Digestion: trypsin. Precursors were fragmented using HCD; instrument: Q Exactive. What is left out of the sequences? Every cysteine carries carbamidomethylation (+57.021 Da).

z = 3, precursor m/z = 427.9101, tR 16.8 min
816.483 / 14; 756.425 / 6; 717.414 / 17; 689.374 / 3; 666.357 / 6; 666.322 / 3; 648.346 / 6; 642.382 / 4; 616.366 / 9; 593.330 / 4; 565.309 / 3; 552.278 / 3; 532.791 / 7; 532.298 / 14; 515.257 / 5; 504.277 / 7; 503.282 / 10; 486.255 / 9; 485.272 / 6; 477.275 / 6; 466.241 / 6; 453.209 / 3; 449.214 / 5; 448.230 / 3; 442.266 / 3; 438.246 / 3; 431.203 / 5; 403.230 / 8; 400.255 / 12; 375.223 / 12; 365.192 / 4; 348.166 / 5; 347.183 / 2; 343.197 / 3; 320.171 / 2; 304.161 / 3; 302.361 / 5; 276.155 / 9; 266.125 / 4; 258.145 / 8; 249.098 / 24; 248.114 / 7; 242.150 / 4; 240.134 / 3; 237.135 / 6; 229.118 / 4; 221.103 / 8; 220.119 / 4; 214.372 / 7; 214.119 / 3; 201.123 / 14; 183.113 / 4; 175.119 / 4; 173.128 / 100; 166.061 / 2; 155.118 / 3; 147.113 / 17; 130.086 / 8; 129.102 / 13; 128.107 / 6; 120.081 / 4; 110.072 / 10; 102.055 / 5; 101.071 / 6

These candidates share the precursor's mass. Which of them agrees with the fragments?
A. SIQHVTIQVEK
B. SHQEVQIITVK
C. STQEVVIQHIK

The answer is A. Matching b and y ions: 12 for A, 1 for B and 1 for C.

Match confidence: 99%
Fragment annotation: a2 (173.128), y1 (147.113), y6 (717.414), y7 (816.483), y9-H2O^2+ (532.298), b2 (201.123), y1-H2O (129.102), y3 (375.223), imm(H) (110.072), y4 (503.282), y2 (276.155), y4-NH3 (486.255), y5 (616.366), y2-H2O (258.145), y1-NH3 (130.086), y9-NH3^2+ (532.791), b6 (666.357), int HV (237.135), b6-H2O (648.346), b4 (466.241), y8^2+ (477.275), y4-H2O (485.272), imm(Q) (101.071), b4-NH3 (449.214), imm(E) (102.055), int QHV (365.192), int IQ (242.150), int QH (266.125), int VE (229.118), b2-H2O (183.113), b5 (565.309), int TIQ (343.197), a4 (438.246), int VTIQ (442.266), b4-H2O (448.230)